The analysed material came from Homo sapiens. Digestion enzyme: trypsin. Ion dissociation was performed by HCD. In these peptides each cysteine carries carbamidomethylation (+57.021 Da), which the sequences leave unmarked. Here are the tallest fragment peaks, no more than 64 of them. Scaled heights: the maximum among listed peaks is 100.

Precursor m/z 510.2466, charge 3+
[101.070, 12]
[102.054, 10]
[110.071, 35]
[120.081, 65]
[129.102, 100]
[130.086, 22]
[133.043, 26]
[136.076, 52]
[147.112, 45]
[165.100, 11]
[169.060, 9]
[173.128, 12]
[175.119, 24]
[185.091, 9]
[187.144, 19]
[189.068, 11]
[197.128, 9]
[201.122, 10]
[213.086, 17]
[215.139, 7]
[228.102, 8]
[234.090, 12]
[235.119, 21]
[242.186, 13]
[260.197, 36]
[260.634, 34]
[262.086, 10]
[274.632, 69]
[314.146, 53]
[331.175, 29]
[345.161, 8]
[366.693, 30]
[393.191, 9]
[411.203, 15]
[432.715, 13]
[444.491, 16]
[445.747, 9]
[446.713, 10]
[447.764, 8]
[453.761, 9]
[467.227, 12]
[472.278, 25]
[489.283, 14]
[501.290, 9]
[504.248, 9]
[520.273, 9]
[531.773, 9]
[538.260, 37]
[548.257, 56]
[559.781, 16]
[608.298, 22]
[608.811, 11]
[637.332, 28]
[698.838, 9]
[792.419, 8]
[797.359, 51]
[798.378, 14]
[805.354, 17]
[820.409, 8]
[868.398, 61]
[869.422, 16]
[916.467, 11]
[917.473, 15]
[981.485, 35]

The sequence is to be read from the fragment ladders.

With m/z 510.2466 and charge 3+, the precursor has a neutral mass of 1527.718 Da.

y ions read from the C-terminal end; the starting point is water plus a proton (19.018):
y1 175.119: +156.101 = R
y3 467.227: +292.108 = a gap consistent with E + Y
y4 538.260: +71.033 = A
y5 637.332: +99.072 = V
y6 797.359: +160.027 = C(+57.02)
y7 868.398: +71.039 = A
y8 981.485: +113.087 = L/I
From the last y ion to the whole peptide (MH+): 547.24 = residues left unassigned

b ions read from the N-terminal end; the starting point is a proton (1.007):
b? 314.146: +313.139 = residues left unassigned
b? 411.203: +97.057 = P
b? 548.257: +137.054 = H

Reading, N- to C-terminus: {313.139}PHLACVA{292.108}R (unresolved stretches are given as masses). I and L are not distinguished.

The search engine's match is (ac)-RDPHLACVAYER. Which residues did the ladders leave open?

(ac)-RD accounts for the 313.139 gap (calc. 313.139).
YE accounts for the 292.108 gap (calc. 292.106).
The whole peptide comes to 1527.725 Da, against 1527.718 measured.

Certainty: 99%
Peak labels: 274.63 b4^2, 868.40 y7, 548.26 b4, 314.15 b2, 136.08 Y immonium, 797.36 y6, 538.26 y4, 110.07 H immonium, 981.49 y8, 260.63 y4-H2O^2, 366.69 b6^2, 331.18 b5^2, 637.33 y5, 133.04 C(cam) immonium, 175.12 y1, 608.30 y10^2, 235.12 internal PH, 213.09 internal DP, 559.78 y9^2, 411.20 b3, 467.23 y3, 102.05 E immonium, 446.71 b7^2, 504.25 parent-H2O^3, 185.09 internal DP-CO, 393.19 b3-H2O, 345.16 internal LAC